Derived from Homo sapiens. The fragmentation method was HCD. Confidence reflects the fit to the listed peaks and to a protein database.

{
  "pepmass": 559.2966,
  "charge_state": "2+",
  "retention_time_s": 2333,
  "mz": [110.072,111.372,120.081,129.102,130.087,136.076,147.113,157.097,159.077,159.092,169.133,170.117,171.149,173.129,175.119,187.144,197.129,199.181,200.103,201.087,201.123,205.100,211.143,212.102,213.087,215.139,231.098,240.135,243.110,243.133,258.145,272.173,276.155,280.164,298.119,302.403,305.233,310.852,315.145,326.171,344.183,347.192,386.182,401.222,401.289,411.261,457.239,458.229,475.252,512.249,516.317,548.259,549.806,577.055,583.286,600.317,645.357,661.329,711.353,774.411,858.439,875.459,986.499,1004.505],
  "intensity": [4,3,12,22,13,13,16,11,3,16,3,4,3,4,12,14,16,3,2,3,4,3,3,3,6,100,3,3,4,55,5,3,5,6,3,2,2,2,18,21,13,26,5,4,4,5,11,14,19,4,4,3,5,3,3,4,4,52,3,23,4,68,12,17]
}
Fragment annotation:
147.113 y1
276.155 y2
347.192 y3
475.252 y4
661.329 y5
774.411 y6
875.459 y7
1004.505 y8
243.133 b2
344.183 b3
129.102 y1-H2O
130.087 y1-NH3
258.145 y2-H2O
457.239 y4-H2O
858.439 y7-NH3
986.499 y8-H2O
326.171 b3-H2O
215.139 a2
200.103 internal QA
201.087 internal AE
213.087 internal ET-H2O
231.098 internal ET
315.145 internal WQ
386.182 internal WQA
159.092 imm(W)
Candidate: IETLWQAEK (0.99)
PTMs: none
Chemical formula: C51H80N12O16
Monoisotopic mass: 1116.5815 Da
Precursor mass error: -2.6 ppm
Share of listed intensity explained: 72%
Bond coverage: 8 of 8
From protein: Peroxisome proliferator-activated receptor delta (PPARD, Q03181)
Location: 216-224
Species: Homo sapiens
Measured neutral mass: 1116.579 Da